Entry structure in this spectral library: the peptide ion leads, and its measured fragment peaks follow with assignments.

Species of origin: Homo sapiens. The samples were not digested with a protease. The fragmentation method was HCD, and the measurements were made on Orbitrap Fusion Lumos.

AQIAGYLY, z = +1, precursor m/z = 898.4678
m=129.066 h=4, m=129.102 h=5, m=136.076 h=30 Y immonium, m=155.082 h=4,
m=171.076 h=4, m=183.076 h=16, m=185.129 h=10, m=193.097 h=8,
m=197.128 h=5, m=200.103 h=100 b2, m=214.155 h=5, m=221.092 h=12,
m=226.118 h=6, m=242.150 h=17 internal IAG, m=249.159 h=10, m=257.124 h=5,
m=268.166 h=11, m=277.155 h=6 y2-H2O, m=290.150 h=4, m=292.129 h=50 internal AGY,
m=295.164 h=13 y2, m=296.160 h=11, m=313.187 h=52 b3, m=318.145 h=25,
m=325.186 h=5, m=328.161 h=15, m=334.176 h=10 internal GYL, m=336.256 h=4,
m=341.181 h=5, m=353.182 h=17, m=360.191 h=10, m=363.166 h=18,
m=367.197 h=5 b4-NH3, m=370.208 h=4 internal QIAG, m=377.218 h=38, m=381.250 h=7,
m=384.223 h=6 b4, m=396.224 h=7, m=403.159 h=7, m=405.213 h=30 internal IAGY,
m=413.251 h=5 a5, m=424.217 h=5 b5-NH3, m=431.229 h=26, m=441.245 h=11 b5,
m=448.255 h=9, m=463.229 h=4, m=473.275 h=6, m=474.198 h=8,
m=476.251 h=15, m=488.249 h=14, m=490.301 h=4, m=491.224 h=16,
m=493.276 h=5, m=502.265 h=11, m=505.275 h=4, m=509.308 h=7,
m=516.245 h=24, m=533.271 h=5, m=559.287 h=18, m=576.315 h=14 a6,
m=586.296 h=4, m=587.281 h=7 b6-NH3, m=604.309 h=21 b6, m=672.371 h=5
Match confidence: high
Close rivals: AQYLQIY (very low)

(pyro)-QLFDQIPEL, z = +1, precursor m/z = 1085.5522
m=113.656 h=6, m=114.242 h=6, m=120.081 h=68 F immonium, m=121.055 h=5,
m=122.543 h=5, m=127.039 h=6, m=127.583 h=5, m=136.031 h=5,
m=140.363 h=6, m=147.305 h=6, m=148.298 h=7, m=151.495 h=6,
m=178.216 h=14, m=199.108 h=19, m=206.842 h=6, m=218.153 h=7,
m=227.102 h=48, m=243.134 h=17 y2-H2O, m=244.093 h=30, m=263.102 h=56,
m=280.129 h=25, m=312.156 h=8, m=358.197 h=66 y3, m=372.192 h=52 b3,
m=373.151 h=22, m=374.134 h=12, m=375.183 h=8, m=391.160 h=49 internal FDQ,
m=405.573 h=8, m=441.213 h=27, m=487.218 h=100 b4, m=504.245 h=43 internal LFDQ,
m=582.329 h=8, m=615.280 h=15 b5, m=677.657 h=7, m=728.363 h=20 b6,
m=856.762 h=8, m=896.689 h=9
Match confidence: very high

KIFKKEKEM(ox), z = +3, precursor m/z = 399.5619
m=110.071 h=10, m=114.265 h=3, m=120.081 h=9 F immonium, m=122.282 h=3,
m=124.283 h=3, m=129.054 h=6, m=129.102 h=100, m=134.622 h=3,
m=136.469 h=4, m=139.087 h=5, m=139.413 h=3, m=141.102 h=3,
m=147.112 h=6, m=149.097 h=4, m=151.692 h=3, m=156.076 h=4,
m=162.777 h=4, m=166.054 h=5 y1, m=175.016 h=6, m=175.119 h=5,
m=178.215 h=18, m=186.123 h=4 b3-H2O(2+), m=197.164 h=10, m=199.072 h=11,
m=213.087 h=5, m=226.155 h=14, m=233.164 h=10, m=240.705 h=4,
m=241.624 h=4, m=244.165 h=8, m=254.215 h=4, m=257.197 h=6,
m=276.170 h=7, m=276.908 h=4, m=277.085 h=7 y2-H2O, m=303.177 h=6,
m=325.553 h=5, m=338.786 h=4, m=372.555 h=6, m=393.886 h=13 precursor-NH3(3+),
m=401.408 h=5, m=404.716 h=9 y6(2+), m=418.204 h=8, m=446.250 h=9 y7-CH4SO(2+),
m=478.249 h=17 y7(2+), m=502.793 h=6 y8-CH4SO(2+), m=506.235 h=6, m=534.789 h=7 y8(2+),
m=536.273 h=6, m=541.230 h=5, m=552.234 h=13 y4, m=574.765 h=5,
m=680.329 h=17 y5, m=808.416 h=10 y6
Match confidence: very high

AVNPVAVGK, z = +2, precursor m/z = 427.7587
m=110.071 h=6, m=120.080 h=5, m=129.055 h=6, m=129.102 h=22 y1-H2O,
m=131.070 h=12, m=132.102 h=4, m=136.076 h=15, m=143.118 h=100 a2,
m=147.113 h=6 y1, m=149.081 h=8, m=169.061 h=4, m=169.097 h=4,
m=169.134 h=6 internal PV-CO, m=171.076 h=6, m=171.113 h=45 b2, m=182.081 h=5,
m=184.108 h=4 internal NP-CO, m=186.087 h=7, m=186.124 h=4 y2-H2O, m=187.097 h=4,
m=197.128 h=9 internal PV, m=199.071 h=4, m=203.102 h=4, m=204.134 h=16 y2,
m=205.107 h=8, m=212.103 h=5 internal NP, m=214.119 h=7 internal VN, m=226.119 h=5,
m=242.114 h=7, m=243.109 h=4, m=260.123 h=6, m=268.165 h=14 internal PVA,
m=279.144 h=5, m=285.155 h=8 b3, m=285.684 h=20 y6(2+), m=294.145 h=5,
m=298.643 h=4, m=303.203 h=17 y3, m=304.673 h=16, m=311.172 h=10 internal VNP,
m=325.679 h=27, m=336.220 h=6, m=339.238 h=6, m=342.706 h=4 y7(2+),
m=350.217 h=4, m=365.182 h=8 b4-NH3, m=367.234 h=12 internal PVAV, m=374.240 h=21 y4,
m=382.208 h=21 b4, m=410.276 h=4, m=413.256 h=11, m=442.242 h=4,
m=464.252 h=6 b5-NH3, m=473.308 h=10 y5, m=481.277 h=11 b5, m=570.311 h=4,
m=570.361 h=75 y6, m=573.266 h=6, m=596.280 h=4, m=667.382 h=4 y7-NH3,
m=682.401 h=4, m=684.404 h=61 y7, m=695.369 h=4, m=794.441 h=6
Match confidence: very high

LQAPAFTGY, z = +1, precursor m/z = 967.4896
m=115.086 h=7, m=116.071 h=8, m=120.081 h=25 F immonium, m=129.102 h=26,
m=136.076 h=15 Y immonium, m=138.055 h=30, m=141.102 h=21, m=143.117 h=9,
m=152.057 h=16, m=155.081 h=22, m=168.065 h=12, m=169.097 h=42,
m=169.133 h=12, m=171.076 h=19, m=174.087 h=7, m=178.220 h=22,
m=185.093 h=8, m=186.123 h=10, m=197.128 h=28, m=201.086 h=13,
m=213.865 h=8, m=214.155 h=13 a2, m=215.140 h=10, m=221.128 h=8,
m=226.119 h=9, m=240.134 h=15 internal APA, m=242.150 h=34 b2, m=243.134 h=15,
m=249.123 h=15, m=252.135 h=8, m=292.101 h=9, m=298.140 h=12,
m=312.191 h=10, m=313.186 h=8 b3, m=316.166 h=48 internal PAF, m=325.187 h=100,
m=340.149 h=8 y3, m=351.164 h=11, m=359.157 h=8, m=359.208 h=14,
m=387.204 h=10 internal APAF, m=399.204 h=19, m=408.224 h=13, m=411.225 h=8,
m=417.213 h=27 internal PAFT, m=429.233 h=46, m=469.209 h=12 y4-H2O, m=481.275 h=12 b5,
m=487.219 h=11 y4, m=488.251 h=12, m=526.343 h=7, m=539.279 h=16,
m=541.261 h=9, m=542.264 h=10, m=595.322 h=8, m=619.367 h=8,
m=622.324 h=8, m=637.301 h=8 y6-H2O, m=655.305 h=62 y6, m=708.083 h=8,
m=726.345 h=23 y7, m=753.417 h=18, m=942.456 h=9, m=944.404 h=9
Match confidence: very high